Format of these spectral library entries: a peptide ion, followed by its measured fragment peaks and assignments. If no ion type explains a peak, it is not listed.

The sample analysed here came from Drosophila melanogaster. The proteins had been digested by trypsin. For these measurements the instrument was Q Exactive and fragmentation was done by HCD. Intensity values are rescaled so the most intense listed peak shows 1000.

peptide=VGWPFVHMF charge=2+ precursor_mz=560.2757
104.053   48 <imm(M)>
110.071   228 <imm(H)>
120.081   145 <imm(F)>
129.102   86 <a_2>
157.096   38 <b_2>
159.091   1000 <imm(W)>
166.086   20 <y_1>
209.139   22 <internal-VH-CO>
216.113   24 <internal-GW-CO>
217.133   46 <internal-PF-CO>
237.135   48 <internal-VH>
241.111   22 <internal-HM-CO>
244.108   95 <internal-GW>
245.130   53 <internal-PF>
269.106   134 <internal-HM>
297.127   27 <y_2>
343.176   26 <b_3>
344.197   42 <internal-PFV>
368.172   36 <internal-VHM>
384.201   31 <internal-FVH>
389.190   53 <y_6^2+>
434.184   178 <y_3>
481.255   130 <internal-PFVH>
515.243   14 <y_4-H2O>
533.252   43 <y_4>
612.296   83 <internal-PFVHM>
680.322   28 <y_5>
777.371   118 <y_6>
Match confidence: 99%

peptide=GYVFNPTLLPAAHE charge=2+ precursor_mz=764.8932
102.055   61 <imm(E)>
110.072   197 <imm(H)>
120.081   298 <imm(F)>
136.076   370 <imm(Y)>
193.097   309 <a_2>
215.138   57 <internal-TL>
219.149   81 <internal-VF-CO>
221.092   575 <b_2>
247.144   103 <internal-VF>
262.118   122 <internal-FN>
285.119   333 <y_2>
294.181   148 <internal-PTL-H2O>
312.191   125 <internal-PTL>
313.150   66 <internal-NPT>
320.160   325 <b_3>
356.156   112 <y_3>
377.192   163 <internal-PAAH>
425.277   89 <internal-PTLL>
474.761   72 <y_9^2+>
506.235   77 <y_5-H2O>
524.246   1000 <y_5>
637.329   226 <y_6>
750.413   65 <y_7>
851.461   65 <y_8>
948.515   359 <y_9>
1062.560   56 <y_10>
Match confidence: 99%

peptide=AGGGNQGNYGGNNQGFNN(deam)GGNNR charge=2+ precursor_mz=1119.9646
172.072   50 <internal-GN>
175.119   175 <y_1>
243.108   52 <b_4>
286.115   43 <internal-GNN>
289.162   112 <y_2>
300.130   65 <internal-GNQ>
340.124   174 <b_5-NH3>
357.152   123 <b_5>
414.170   52 <internal-NQGN>
460.226   161 <y_4>
468.184   127 <b_6-NH3>
485.209   70 <b_6>
500.222   49 <y_5-NH3>
517.248   1000 <y_5>
525.207   82 <b_7-NH3>
615.249   67 <y_6-NH3>
632.275   452 <y_6>
639.245   105 <b_8-NH3>
729.291   45 <y_7-NH3>
746.316   282 <y_7>
802.312   103 <b_9-NH3>
859.333   40 <b_10-NH3>
893.386   107 <y_8>
933.386   87 <b_11>
950.405   326 <y_9>
1047.417   39 <b_12>
1061.445   69 <y_10-NH3>
1078.473   93 <y_10>
1144.428   36 <b_13-NH3>
1192.501   98 <y_11>
1306.551   82 <y_12>
1363.571   96 <y_13>
1403.571   85 <y_14-NH3>
1420.599   221 <y_14>
1566.632   35 <y_15-NH3>
1583.660   112 <y_15>
1754.731   73 <y_17>
Match confidence: 99%

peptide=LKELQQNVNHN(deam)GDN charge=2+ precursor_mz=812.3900
101.071   312 <imm(Q)>
110.072   483 <imm(H)>
133.061   231 <y_1>
242.150   135 <internal-LQ>
242.186   1000 <b_2>
248.087   156 <y_2>
252.109   187 <internal-NH>
253.093   157 <internal-HN(deam)>
257.123   90 <internal-QQ>
288.082   304 <y_3-NH3>
353.218   249 <b_3-H2O>
371.230   958 <b_3>
420.136   303 <y_4>
484.313   184 <b_4>
539.182   191 <y_5-H2O>
540.169   205 <y_5-NH3>
557.195   911 <y_5>
602.826   171 <b_10^2+>
612.365   176 <b_5>
654.209   240 <y_6-NH3>
660.336   227 <b_11^2+>
671.239   578 <y_6>
746.357   172 <b_13^2+>
747.344   243 <y_13-NH3^2+>
755.852   330 <y_13^2+>
770.307   282 <y_7>
803.878   458 <parent-NH3^2+>
867.324   273 <y_8-NH3>
884.350   420 <y_8>
995.382   449 <y_9-NH3>
1012.404   192 <y_9>
1067.568   147 <b_9>
1122.453   90 <y_10-H2O>
1123.444   383 <y_10-NH3>
1140.462   237 <y_10>
1204.623   180 <b_10>
1236.512   85 <y_11-NH3>
1253.557   298 <y_11>
1364.574   142 <y_12-H2O>
1365.560   368 <y_12-NH3>
1382.594   394 <y_12>
Match confidence: 99%